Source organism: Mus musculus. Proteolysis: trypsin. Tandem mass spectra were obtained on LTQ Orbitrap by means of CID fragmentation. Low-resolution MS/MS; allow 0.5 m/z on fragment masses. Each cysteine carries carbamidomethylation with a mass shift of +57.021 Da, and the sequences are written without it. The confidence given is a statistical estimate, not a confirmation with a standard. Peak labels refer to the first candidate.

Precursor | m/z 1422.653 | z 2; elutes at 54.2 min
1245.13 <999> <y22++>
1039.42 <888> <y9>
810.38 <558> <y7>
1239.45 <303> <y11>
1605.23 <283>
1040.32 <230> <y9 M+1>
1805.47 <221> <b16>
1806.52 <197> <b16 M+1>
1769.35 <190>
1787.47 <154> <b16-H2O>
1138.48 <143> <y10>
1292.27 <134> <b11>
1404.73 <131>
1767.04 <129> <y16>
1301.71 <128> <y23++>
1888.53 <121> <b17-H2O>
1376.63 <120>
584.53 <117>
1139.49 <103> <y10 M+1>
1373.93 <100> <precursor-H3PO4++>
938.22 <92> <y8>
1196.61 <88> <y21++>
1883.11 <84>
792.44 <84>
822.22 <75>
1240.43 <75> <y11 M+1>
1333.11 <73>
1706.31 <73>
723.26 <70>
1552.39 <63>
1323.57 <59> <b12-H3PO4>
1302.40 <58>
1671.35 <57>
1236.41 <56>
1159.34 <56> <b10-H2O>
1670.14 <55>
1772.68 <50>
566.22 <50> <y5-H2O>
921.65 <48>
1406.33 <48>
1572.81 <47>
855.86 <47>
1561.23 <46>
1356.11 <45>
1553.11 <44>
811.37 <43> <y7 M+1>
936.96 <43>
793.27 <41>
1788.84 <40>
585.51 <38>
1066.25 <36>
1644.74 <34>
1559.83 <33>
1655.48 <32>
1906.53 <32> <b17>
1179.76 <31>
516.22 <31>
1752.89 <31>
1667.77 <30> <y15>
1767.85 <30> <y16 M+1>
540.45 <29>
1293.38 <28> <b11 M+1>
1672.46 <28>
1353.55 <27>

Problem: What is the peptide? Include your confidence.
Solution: EIIPDS[Phospho]PMDVDEALTVTQPESQPPR
P(correct): 0.99

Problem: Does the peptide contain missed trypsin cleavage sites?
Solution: No site was missed.

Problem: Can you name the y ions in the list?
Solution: y7, y8, y9, y10, y11, y15, y16, y21, y22 and y23.